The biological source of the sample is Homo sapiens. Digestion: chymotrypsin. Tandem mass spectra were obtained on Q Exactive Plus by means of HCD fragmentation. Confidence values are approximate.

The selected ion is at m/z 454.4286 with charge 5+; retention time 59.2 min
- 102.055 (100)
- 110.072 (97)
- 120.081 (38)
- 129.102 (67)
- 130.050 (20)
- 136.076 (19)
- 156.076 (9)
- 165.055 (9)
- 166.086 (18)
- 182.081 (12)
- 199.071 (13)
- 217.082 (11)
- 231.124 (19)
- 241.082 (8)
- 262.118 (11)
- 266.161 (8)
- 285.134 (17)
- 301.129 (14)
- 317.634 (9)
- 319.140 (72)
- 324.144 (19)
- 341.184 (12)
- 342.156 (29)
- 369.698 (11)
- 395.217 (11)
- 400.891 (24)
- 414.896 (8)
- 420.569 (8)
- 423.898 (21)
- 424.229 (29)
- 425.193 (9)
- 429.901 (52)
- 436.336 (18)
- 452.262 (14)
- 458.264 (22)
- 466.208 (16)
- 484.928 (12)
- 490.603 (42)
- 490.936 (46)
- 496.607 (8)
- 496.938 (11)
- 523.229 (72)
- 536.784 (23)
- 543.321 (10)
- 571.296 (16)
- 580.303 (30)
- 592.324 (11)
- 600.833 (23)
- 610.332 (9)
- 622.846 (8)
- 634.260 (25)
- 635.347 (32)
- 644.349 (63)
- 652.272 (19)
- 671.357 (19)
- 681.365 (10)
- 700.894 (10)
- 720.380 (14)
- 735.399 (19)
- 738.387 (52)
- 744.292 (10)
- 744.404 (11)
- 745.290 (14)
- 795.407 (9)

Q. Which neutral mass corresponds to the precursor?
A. Taking the proton mass 1.00728 off the m/z and then multiplying by 5 gives 2267.107 Da.

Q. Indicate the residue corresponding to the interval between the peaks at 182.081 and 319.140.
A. With a residue mass of 137.059, histidine (H) matches the gap of 137.059.

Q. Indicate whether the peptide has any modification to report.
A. No, none.

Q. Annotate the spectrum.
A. {"182.081": "y1 +Y", "319.140": "y2 +H", "466.208": "y3 +F", "523.229": "y4 +G", "262.118": "y4²⁺", "652.272": "y5 +E", "266.161": "b2 +KH", "543.321": "b9²⁺", "600.833": "b10²⁺ +D", "400.891": "b10³⁺", "644.349": "b11²⁺ +S", "429.901": "b11³⁺", "700.894": "b12²⁺ +I", "744.404": "b13²⁺ +S", "496.607": "b13³⁺", "301.129": "y2-H2O", "634.260": "y5-H2O", "317.634": "y5-H2O²⁺", "592.324": "b10-NH3²⁺", "635.347": "b11-H2O²⁺", "735.399": "b13-H2O²⁺", "199.071": "internal SE-H2O", "217.082": "internal SE", "285.134": "internal FH", "342.156": "internal GFH", "102.055": "Imm-E", "110.072": "Imm-H", "120.081": "Imm-F", "136.076": "Imm-Y", "496.938": "b13³⁺ 13C"}

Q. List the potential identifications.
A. KHSNIVRLHDSISEEGFHY (near certain)

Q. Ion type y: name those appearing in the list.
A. y1, y2, y3, y4 and y5.

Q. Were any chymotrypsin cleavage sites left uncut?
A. The peptide has 2, after L8 and F17.